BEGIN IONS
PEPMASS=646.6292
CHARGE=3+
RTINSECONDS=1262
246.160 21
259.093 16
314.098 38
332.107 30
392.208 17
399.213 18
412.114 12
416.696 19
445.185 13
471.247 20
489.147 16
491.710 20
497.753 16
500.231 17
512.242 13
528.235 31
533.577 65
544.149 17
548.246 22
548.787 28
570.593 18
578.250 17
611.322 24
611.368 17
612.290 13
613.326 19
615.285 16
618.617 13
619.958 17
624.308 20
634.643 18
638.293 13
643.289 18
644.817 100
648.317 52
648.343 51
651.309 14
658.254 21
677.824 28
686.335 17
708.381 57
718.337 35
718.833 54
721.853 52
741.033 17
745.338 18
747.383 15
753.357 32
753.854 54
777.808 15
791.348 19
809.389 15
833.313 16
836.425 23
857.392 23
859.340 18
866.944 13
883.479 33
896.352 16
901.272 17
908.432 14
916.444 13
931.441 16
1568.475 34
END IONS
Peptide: QPNPM(+15.99)NSETSQPHLDAR (probable, 90%)
Formula: C78H124N26O30S
Share of listed intensity explained: 17%
Bonds covered: 6 of 16
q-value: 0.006
Ions assigned:
246.160  y2
533.577  y14³⁺
611.322  y5
612.290  y11-NH3²⁺
677.824  y12²⁺
708.381  y6
791.348  y14-NH3²⁺
836.425  y7
896.352  b8-H2O

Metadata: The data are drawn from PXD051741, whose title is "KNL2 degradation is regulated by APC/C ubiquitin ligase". Origin (species): Arabidopsis thaliana. Sample conditions: extract: IgG bead affinity purification, in-gel tryptic digest. Cleavage enzyme: trypsin. Instrument: maXis.